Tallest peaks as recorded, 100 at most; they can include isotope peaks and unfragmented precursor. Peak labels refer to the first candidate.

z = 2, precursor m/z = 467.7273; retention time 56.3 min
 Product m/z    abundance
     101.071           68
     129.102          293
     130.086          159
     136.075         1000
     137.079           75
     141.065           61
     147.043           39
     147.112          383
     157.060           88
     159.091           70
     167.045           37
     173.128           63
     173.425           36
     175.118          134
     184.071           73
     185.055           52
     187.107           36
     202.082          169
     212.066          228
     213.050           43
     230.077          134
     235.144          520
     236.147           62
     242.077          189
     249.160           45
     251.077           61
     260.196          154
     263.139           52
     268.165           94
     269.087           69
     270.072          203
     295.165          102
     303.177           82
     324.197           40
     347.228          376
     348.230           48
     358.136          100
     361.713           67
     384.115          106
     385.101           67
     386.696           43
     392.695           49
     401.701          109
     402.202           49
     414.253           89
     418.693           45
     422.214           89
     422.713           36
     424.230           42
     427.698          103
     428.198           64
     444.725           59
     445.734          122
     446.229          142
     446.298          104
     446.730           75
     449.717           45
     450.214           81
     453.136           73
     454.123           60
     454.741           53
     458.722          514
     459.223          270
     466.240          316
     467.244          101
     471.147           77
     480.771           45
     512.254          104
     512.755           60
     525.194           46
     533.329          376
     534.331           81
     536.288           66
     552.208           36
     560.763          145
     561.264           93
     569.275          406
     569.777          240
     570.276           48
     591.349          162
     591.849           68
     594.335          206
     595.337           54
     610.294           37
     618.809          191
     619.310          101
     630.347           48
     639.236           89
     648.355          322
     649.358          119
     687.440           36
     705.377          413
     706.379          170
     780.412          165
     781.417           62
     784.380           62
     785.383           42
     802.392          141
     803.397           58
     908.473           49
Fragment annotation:
y1 +K: 147.112
y2 +L: 260.196
y3 +S: 347.228
y4 +V: 446.298
y5 +S: 533.329
y6 +D: 648.355
y7 +G: 705.377
b2 +NS[+27.9949]: 230.077
y1-H2O: 129.102
y1-NH3: 130.086
y6-H2O: 630.347
y8-H2O: 802.392
y8-H2O++: 401.701
b2-H2O: 212.066
b2-NH3: 213.050
b3-H2O: 269.087
b3-NH3: 270.072
b4-H2O: 384.115
b4-NH3: 385.101
b5-H2O: 471.147
a2: 202.082
parent-H2O++: 458.722
y3 M+1: 348.230
y8-H2O++ M+1: 402.202
parent-H2O++ M+1: 459.223
y5 M+1: 534.331
y6 M+1: 649.358
y7 M+1: 706.379
y8-H2O M+1: 803.397
Likeliest peptide: NS[+27.9949]GDSVSLK
Confidence: moderate, 80%
Other candidates: [+27.9949]-NSGDSVSLK (very low, 10%)
Protein match: Glucan-binding YG repeat protein (ABID13_002364, A0ABV2FXG7)

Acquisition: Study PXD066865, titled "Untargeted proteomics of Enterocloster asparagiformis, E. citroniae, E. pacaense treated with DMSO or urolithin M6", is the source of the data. Conditions of this sample: material: cell lysate; treatment: vehicle (DMSO); time: 4 h. Protease: trypsin. The mass spectrometer was Orbitrap Fusion.